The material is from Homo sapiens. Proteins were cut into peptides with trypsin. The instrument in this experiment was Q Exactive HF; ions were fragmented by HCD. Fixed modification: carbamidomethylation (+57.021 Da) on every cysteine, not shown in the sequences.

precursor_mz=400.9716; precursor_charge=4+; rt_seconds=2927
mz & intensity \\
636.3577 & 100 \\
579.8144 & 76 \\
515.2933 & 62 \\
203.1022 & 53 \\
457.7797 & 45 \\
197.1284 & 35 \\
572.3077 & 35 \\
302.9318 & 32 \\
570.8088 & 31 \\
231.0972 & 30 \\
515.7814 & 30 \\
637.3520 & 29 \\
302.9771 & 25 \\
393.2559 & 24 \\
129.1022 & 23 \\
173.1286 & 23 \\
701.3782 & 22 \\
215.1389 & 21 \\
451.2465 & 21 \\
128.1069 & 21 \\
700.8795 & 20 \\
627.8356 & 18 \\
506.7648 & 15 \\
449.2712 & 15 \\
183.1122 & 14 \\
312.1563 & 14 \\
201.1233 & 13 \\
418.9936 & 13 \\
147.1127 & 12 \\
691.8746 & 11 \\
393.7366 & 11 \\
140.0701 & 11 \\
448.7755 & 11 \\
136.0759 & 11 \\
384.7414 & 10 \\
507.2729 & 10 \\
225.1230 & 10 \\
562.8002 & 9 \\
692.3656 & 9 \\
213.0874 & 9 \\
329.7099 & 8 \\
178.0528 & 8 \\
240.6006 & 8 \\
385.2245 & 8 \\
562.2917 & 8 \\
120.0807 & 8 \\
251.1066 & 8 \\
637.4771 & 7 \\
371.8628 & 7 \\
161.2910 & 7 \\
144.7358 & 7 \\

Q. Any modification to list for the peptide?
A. No modification to report.

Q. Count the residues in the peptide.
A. The peptide has 13 residues.

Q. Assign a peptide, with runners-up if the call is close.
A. VTELEDEVRNLRK 99%

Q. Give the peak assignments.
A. 129.1022 y1-18, 147.1127 y1, 173.1286 a2, 183.1122 b2-18, 201.1233 b2, 203.1022 internal-TE-28, 213.0874 internal-TE-18, 231.0972 internal-TE, 312.1563 b3-18, 384.7414 y6-17^2, 393.2559 y6^2, 448.7755 y7-18^2, 449.2712 y7-17^2, 457.7797 y7^2, 515.2933 y8^2, 570.8088 y9-18^2, 579.8144 y9^2, 636.3577 y10^2, 691.8746 y11-18^2, 692.3656 y11-17^2, 700.8795 y11^2, 701.3782 y11^2 isotope

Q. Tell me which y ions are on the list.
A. y1, y6, y7, y8, y9, y10 and y11.